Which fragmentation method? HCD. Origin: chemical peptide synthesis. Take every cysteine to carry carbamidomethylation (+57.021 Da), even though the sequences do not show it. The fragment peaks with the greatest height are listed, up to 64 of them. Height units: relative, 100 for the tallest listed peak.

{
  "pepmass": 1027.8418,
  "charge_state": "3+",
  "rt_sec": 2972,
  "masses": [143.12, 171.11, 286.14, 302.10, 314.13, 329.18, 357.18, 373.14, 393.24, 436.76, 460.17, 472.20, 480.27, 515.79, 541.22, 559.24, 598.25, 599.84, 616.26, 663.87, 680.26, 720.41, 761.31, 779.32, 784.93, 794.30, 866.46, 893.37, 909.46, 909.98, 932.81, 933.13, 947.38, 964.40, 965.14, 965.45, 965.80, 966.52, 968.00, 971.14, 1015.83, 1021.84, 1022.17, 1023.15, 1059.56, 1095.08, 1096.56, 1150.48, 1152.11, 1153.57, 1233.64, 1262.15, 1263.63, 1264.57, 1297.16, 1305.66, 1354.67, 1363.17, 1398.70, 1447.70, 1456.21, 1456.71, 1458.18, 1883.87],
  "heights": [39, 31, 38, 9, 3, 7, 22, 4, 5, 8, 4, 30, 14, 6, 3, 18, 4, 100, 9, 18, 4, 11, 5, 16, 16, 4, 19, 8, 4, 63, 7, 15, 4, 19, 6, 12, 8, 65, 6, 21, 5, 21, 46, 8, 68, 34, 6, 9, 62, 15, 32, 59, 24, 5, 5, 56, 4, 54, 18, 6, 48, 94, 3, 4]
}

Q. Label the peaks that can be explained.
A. 393.24 -> y6++ | 436.76 -> y7++ +S | 480.27 -> y8++ +S | 515.79 -> y9++ +A | 599.84 -> y11++ +PA | 663.87 -> y12++ +Q | 720.41 -> y13++ +L | 784.93 -> y14++ +E | 866.46 -> y15++ +Y | 909.98 -> y16++ +S | 966.52 -> y17++ +L | 1059.56 -> y18++ +W | 1095.08 -> y19++ +A | 1152.11 -> y20++ +N | 1233.64 -> y21++ +Y | 1262.15 -> y22++ +G | 1305.66 -> y23++ +S | 1363.17 -> y24++ +D | 1398.70 -> y25++ +A | 1456.21 -> y26++ +D | 971.14 -> y26+++ | 171.11 -> b2 +AV | 286.14 -> b3 +D | 357.18 -> b4 +A | 472.20 -> b5 +D | 559.24 -> b6 +S | 616.26 -> b7 +G | 779.32 -> b8 +Y | 893.37 -> b9 +N | 964.40 -> b10 +A | 1150.48 -> b11 +W | 1883.87 -> b17 | 1297.16 -> y23-NH3++ | 1354.67 -> y24-NH3++ | 1447.70 -> y26-NH3++ | 541.22 -> b6-H2O | 598.25 -> b7-H2O | 761.31 -> b8-H2O | 947.38 -> b10-NH3 | 143.12 -> a2 | 329.18 -> a4 | 1021.84 -> precursor-H2O+++ | 1022.17 -> precursor-NH3+++ | 302.10 -> internal-DAD | 1456.71 -> y26++ isotope

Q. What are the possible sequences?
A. AVDADSGYNAWLSYELQPAASSPRIPFR, 99%